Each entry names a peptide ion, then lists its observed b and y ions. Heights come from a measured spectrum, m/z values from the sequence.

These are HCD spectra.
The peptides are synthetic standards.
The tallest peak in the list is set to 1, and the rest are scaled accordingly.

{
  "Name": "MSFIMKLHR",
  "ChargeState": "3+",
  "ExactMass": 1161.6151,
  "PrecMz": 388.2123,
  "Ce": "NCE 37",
  "mz": [156.5926, 175.1190, 219.0798, 277.1821, 312.1779, 342.7023, 366.1482, 399.2444, 425.2619, 553.3569, 684.3974, 797.4814],
  "intensity": [0.02, 0.87, 0.05, 0.05, 0.33, 0.08, 0.01, 0.04, 0.57, 0.69, 1.00, 0.32],
  "ann": ["y2++", "y1+", "b2+", "y4++", "y2+", "y5++", "b3+", "y6++", "y3+", "y4+", "y5+", "y6+"]
}

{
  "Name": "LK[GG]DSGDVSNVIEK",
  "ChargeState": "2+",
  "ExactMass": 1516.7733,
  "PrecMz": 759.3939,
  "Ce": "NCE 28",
  "mz": [147.1128, 276.1554, 356.2292, 389.2395, 471.2562, 488.3079, 558.2882, 565.2778, 602.3508, 689.3828, 702.8519, 730.3366, 788.4512, 829.4050, 903.4782, 916.4371, 960.4996, 1030.4800, 1047.5317, 1129.5483, 1162.5586, 1242.6324, 1371.6750],
  "intensity": [0.08, 0.18, 0.24, 0.17, 0.18, 0.06, 0.06, 0.04, 0.04, 0.15, 0.43, 0.06, 0.10, 0.08, 0.05, 0.04, 0.16, 0.06, 0.32, 0.15, 1.00, 0.10, 0.03],
  "ann": ["y1+", "y2+", "b2+", "y3+", "b3+", "y4+", "b4+", "b10++", "y5+", "y6+", "y12++", "b6+", "y7+", "b7+", "y8+", "b8+", "y9+", "b9+", "y10+", "b10+", "y11+", "b11+", "b12+"]
}

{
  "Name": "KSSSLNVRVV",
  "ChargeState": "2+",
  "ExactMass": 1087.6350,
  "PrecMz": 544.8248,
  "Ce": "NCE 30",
  "mz": [118.0863, 216.1343, 217.1547, 303.1663, 373.2558, 390.1983, 436.7511, 472.3242, 486.2853, 503.2824, 586.3671, 617.3253, 699.4512, 786.4832, 873.5153, 960.5472],
  "intensity": [0.04, 0.11, 0.03, 0.06, 0.08, 0.03, 0.07, 0.03, 0.10, 0.03, 0.19, 0.03, 0.11, 0.17, 0.55, 1.00],
  "ann": ["y1+", "b2+", "y2+", "b3+", "y3+", "b4+", "b8++", "y4+", "b9++", "b5+", "y5+", "b6+", "y6+", "y7+", "y8+", "y9+"]
}

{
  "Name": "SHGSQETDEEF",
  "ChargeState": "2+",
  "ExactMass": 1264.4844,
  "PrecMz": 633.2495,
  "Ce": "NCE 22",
  "mz": [166.0863, 225.0982, 295.1288, 369.1517, 421.6674, 424.1714, 486.1887, 497.2103, 539.1984, 550.7100, 626.2529, 640.2460, 727.3005, 769.2886, 842.3275, 971.3701, 1100.4127],
  "intensity": [0.68, 0.02, 0.18, 0.02, 0.11, 0.04, 0.33, 0.11, 0.04, 0.60, 0.24, 0.05, 0.23, 0.02, 0.38, 0.91, 1.00],
  "ann": ["y1+", "b2+", "y2+", "b4+", "b8++", "y3+", "b9++", "b5+", "y4+", "b10++", "b6+", "y5+", "b7+", "y6+", "b8+", "b9+", "b10+"]
}

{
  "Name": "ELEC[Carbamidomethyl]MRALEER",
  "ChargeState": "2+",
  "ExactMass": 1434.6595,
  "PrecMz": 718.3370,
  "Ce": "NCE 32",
  "mz": [175.1190, 243.1339, 304.1616, 433.2041, 452.7371, 532.7524, 546.2882, 617.3253, 653.8157, 890.3859, 1003.4700, 1132.5126, 1261.5552],
  "intensity": [1.00, 0.14, 0.84, 0.08, 0.05, 0.29, 0.13, 0.26, 0.40, 0.06, 0.12, 0.48, 0.27],
  "ann": ["y1+", "b2+", "y2+", "y3+", "y7++", "y8++", "y4+", "y5+", "y10++", "b7+", "b8+", "b9+", "b10+"]
}

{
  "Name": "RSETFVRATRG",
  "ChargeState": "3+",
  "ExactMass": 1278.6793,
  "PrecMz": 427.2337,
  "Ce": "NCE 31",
  "mz": [232.1404, 280.6668, 330.2010, 333.1881, 373.1830, 403.7352, 404.2252, 438.7379, 454.2591, 474.2307, 518.7803, 524.7803, 562.2964, 621.2991, 720.3675],
  "intensity": [0.05, 0.05, 0.08, 0.16, 0.47, 0.08, 0.79, 0.21, 0.76, 0.72, 0.23, 0.15, 1.00, 0.80, 0.09],
  "ann": ["y2+", "y5++", "y6++", "y3+", "b3+", "y7++", "y4+", "b7++", "y8++", "b4+", "y9++", "b9++", "y10++", "b5+", "b6+"]
}

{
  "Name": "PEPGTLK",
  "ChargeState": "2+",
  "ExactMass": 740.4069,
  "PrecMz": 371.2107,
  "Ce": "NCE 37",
  "mz": [147.1128, 227.1026, 258.1630, 260.1969, 361.2445, 418.2660, 515.3188],
  "intensity": [1.00, 0.50, 0.12, 0.65, 0.20, 0.37, 0.67],
  "ann": ["y1+", "b2+", "y5++", "y2+", "y3+", "y4+", "y5+"]
}

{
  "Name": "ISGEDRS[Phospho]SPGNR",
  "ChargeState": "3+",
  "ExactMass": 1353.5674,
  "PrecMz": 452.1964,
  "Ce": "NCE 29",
  "mz": [175.1190, 201.1234, 346.1833, 427.1874, 443.2361, 484.7009, 530.2681, 577.7330, 621.2490],
  "intensity": [0.06, 0.07, 0.02, 0.07, 0.09, 0.06, 0.07, 0.32, 1.00],
  "ann": ["y1+", "b2+", "y3+", "y7++", "y4+", "y8++", "y5+", "y10++", "y11++"]
}

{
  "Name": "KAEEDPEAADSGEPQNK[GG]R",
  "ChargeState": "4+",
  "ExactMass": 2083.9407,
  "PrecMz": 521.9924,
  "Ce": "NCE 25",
  "mz": [175.1190, 200.1394, 287.1294, 329.1819, 335.6558, 378.7092, 382.1829, 400.1771, 405.8619, 417.2568, 429.5410, 435.6956, 443.2305, 458.2245, 471.2142, 471.7412, 504.9061, 515.2573, 528.7277, 531.2997, 572.2437, 572.7707, 573.2515, 608.2892, 643.8078, 659.3583, 670.3043, 708.3291, 756.4111, 799.3469, 870.3840, 885.4537, 941.4211, 942.4752, 1029.5072, 1056.4480, 1144.5342],
  "intensity": [0.04, 0.01, 0.02, 0.02, 0.13, 0.72, 0.01, 0.14, 0.04, 0.04, 0.05, 0.15, 0.02, 0.08, 0.03, 0.10, 0.10, 0.32, 0.01, 0.12, 0.02, 0.53, 1.00, 0.52, 0.64, 0.05, 0.21, 0.05, 0.78, 0.65, 0.29, 0.03, 0.03, 0.06, 0.02, 0.01, 0.01],
  "ann": ["y1+", "b2+", "b5++", "b3+", "b6++", "y5++", "y9+++", "b7++", "y10+++", "y2+", "y11+++", "b8++", "y6++", "b4+", "b9++", "y7++", "y13+++", "y8++", "b10++", "y3+", "b11++", "y9++", "b5+", "y10++", "y11++", "y4+", "b6+", "y12++", "y5+", "b7+", "b8+", "y6+", "b9+", "y7+", "y8+", "b10+", "y9+"]
}

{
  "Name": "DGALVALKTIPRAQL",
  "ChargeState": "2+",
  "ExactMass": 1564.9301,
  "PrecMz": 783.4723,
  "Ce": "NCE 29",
  "mz": [244.0928, 357.1768, 456.2453, 527.2824, 555.8533, 584.3515, 605.3875, 640.3665, 661.9296, 697.4355, 717.9250, 725.9589, 798.4832, 869.5091, 926.5782, 982.5931, 1039.6622, 1110.6993, 1209.7678],
  "intensity": [0.72, 0.67, 0.33, 0.44, 0.17, 0.61, 0.22, 0.17, 0.11, 0.28, 0.06, 0.28, 1.00, 0.11, 0.78, 0.06, 0.61, 0.89, 0.28],
  "ann": ["b3+", "b4+", "b5+", "b6+", "y10++", "y5+", "y11++", "b7+", "y12++", "y6+", "b14++", "y14++", "y7+", "b9+", "y8+", "b10+", "y9+", "y10+", "y11+"]
}